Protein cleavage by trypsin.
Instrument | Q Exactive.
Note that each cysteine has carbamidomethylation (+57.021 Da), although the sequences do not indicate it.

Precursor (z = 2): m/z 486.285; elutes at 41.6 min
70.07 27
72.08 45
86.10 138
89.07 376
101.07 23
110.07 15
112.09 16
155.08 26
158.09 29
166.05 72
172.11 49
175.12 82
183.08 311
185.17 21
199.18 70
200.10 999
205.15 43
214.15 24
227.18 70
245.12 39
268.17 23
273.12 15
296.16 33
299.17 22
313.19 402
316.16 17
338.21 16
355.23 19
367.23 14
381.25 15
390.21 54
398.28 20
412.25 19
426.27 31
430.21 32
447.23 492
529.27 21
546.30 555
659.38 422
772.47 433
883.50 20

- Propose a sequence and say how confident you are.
  AQLLVGGASR
Probability: 99%

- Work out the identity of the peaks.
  {"b2": 200.10, "y6": 546.30, "y5": 447.23, "y8": 772.47, "y7": 659.38, "b3": 313.19, "b2-17": 183.08, "immonium L/I": 86.10, "y1": 175.12, "int. LL-28": 199.18, "int. LL": 227.18, "y4": 390.21, "a2": 172.11, "immonium V": 72.08, "y2-17": 245.12, "b3-17": 296.16, "y5-17": 430.21, "b4": 426.27, "y1-17": 158.09, "immonium Q": 101.07, "y6-17": 529.27, "a4": 398.28, "y9-17": 883.50, "int. QLL": 355.23, "y3-17": 316.16, "immonium R-17": 112.09, "int. GGAS": 273.12}